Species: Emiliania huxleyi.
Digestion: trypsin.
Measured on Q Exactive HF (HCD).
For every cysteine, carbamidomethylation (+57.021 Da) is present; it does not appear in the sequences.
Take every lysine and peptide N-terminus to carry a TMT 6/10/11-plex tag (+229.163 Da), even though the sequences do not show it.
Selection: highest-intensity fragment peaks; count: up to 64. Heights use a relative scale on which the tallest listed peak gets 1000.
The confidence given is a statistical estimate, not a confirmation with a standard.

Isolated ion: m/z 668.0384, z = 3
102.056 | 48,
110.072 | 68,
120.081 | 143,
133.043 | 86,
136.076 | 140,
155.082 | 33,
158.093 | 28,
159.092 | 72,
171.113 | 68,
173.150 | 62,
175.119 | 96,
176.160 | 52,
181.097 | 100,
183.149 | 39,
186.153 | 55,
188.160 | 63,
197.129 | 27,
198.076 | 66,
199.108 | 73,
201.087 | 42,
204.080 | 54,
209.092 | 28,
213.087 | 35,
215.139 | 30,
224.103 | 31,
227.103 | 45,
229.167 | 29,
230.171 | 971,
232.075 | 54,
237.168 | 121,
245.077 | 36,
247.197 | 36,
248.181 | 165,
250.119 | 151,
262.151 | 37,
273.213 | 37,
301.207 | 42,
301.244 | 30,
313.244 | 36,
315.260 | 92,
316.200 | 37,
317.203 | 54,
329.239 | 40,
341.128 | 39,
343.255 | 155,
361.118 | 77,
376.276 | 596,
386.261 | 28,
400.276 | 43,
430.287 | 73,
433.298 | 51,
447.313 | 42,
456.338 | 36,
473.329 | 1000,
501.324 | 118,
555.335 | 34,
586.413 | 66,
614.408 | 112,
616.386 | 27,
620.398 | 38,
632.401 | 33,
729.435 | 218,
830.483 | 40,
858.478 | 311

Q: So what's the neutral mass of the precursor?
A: 2001.093 Da, obtained as 3 × (m/z − 1.00728).

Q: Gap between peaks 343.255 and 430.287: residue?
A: The spacing comes out at 87.032. That corresponds to serine (S), residue mass 87.032.

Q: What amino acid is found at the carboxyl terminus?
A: Lysine [K].

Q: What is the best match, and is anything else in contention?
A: LSALDEPTCAELPK, probability 0.99

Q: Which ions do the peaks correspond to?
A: {"y2": 473.329, "cleaved tag": 230.171, "y1": 376.276, "b6": 858.478, "b5": 729.435, "b1": 343.255, "y2++": 237.168, "b3": 501.324, "b4": 614.408, "internal-PT-H2O": 181.097, "a1": 315.260, "imm. C(cam)": 133.043, "internal-CAE": 361.118, "internal-PT": 199.108, "b2": 430.287, "internal-PT-CO": 171.113, "y3": 586.413, "internal-CA-CO": 204.080, "internal-CA": 232.075, "imm. E": 102.056, "internal-EP": 227.103, "internal-AE": 201.087, "a6": 830.483, "internal-DE": 245.077, "internal-EP-H2O": 209.092}

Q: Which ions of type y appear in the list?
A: y1, y2 and y3.

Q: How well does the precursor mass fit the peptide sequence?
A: Calculated m/z: 668.0359; error: +3.8 ppm.

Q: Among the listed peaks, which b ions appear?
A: b1, b2, b3, b4, b5 and b6.